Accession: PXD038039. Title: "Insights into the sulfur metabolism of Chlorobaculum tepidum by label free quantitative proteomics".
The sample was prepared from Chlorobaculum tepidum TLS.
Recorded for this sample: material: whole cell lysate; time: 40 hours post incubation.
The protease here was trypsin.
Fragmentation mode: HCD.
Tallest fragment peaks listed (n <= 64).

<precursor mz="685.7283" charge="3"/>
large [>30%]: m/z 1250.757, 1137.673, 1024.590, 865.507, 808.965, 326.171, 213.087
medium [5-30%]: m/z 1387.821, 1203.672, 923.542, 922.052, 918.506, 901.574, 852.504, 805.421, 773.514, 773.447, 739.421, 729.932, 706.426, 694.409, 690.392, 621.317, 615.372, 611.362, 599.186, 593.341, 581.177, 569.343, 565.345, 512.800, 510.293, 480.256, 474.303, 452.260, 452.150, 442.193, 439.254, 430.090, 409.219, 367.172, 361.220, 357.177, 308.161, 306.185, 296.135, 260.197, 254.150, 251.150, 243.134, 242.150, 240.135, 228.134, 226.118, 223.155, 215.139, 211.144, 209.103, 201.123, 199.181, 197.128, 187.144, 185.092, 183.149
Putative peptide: DPILASAHIITALQHLVSR
P(correct): 0.99
Modifications: none | Monoisotopic mass: 2054.1637 Da | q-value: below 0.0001 | From protein: Peptidase, M20/M25/M40 family (CT1052, Q8KDJ8) | Protein positions: 222-240 | Species: Chlorobaculum tepidum | Precursor neutral mass: 2054.163 Da
Assigned peaks: internal-PI-CO at 183.149; a2 at 185.092; internal-IT-CO at 187.144; internal-IT-H2O at 197.128; internal-AH at 209.103; internal-PI at 211.144; b2 at 213.087; internal-IT at 215.139; internal-HI-CO at 223.155; internal-LQ at 242.150; internal-HI at 251.150; internal-SAH at 296.135; y5^2 at 306.185; b3-H2O at 308.161; b3 at 326.171; y3 at 361.220; internal-ASAH at 367.172; internal-SAHI at 409.219; b4 at 439.254; y4 at 474.303; b5 at 510.293; y9^2 at 512.800; y10^2 at 569.343; y5 at 611.362; y12^2 at 694.409; y13^2 at 729.932; y6 at 739.421; y14^2 at 773.447; b8 at 805.421; y15^2 at 808.965; y7 at 852.504; y16^2 at 865.507; b9 at 918.506; y17^2 at 922.052; y8 at 923.542; y9 at 1024.590; y10 at 1137.673; b12 at 1203.672; y11 at 1250.757; y12 at 1387.821